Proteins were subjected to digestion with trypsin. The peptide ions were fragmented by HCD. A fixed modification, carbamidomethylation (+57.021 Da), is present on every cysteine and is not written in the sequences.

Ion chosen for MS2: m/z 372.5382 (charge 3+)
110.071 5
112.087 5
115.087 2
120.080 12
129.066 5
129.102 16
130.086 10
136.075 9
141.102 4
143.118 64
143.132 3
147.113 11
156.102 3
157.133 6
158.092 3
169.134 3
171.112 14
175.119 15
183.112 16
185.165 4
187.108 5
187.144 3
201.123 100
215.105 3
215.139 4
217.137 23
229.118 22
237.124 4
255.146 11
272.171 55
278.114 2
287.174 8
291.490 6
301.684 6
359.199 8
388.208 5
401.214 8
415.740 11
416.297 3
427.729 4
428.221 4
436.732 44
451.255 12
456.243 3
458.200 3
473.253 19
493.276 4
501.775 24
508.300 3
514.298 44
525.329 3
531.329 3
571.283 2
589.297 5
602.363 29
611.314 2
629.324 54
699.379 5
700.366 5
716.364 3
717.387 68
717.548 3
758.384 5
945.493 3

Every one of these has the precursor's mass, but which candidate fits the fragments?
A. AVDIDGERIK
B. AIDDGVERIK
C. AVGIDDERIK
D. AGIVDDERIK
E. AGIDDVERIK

A - AVDIDGERIK.

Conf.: confident, 99%
Fragment annotation:
imm R-NH3	112.087
y1-H2O	129.102
y1-NH3	130.086
a2	143.118
y1	147.113
b2	171.112
y5(2+)	301.684
y6(2+)	359.199
y7(2+)	415.740
y3	416.297
int(DGER)	458.200
y8(2+)	473.253
y5	602.363
y6-H2O	699.379
y6-NH3	700.366
y6	717.387
y8	945.493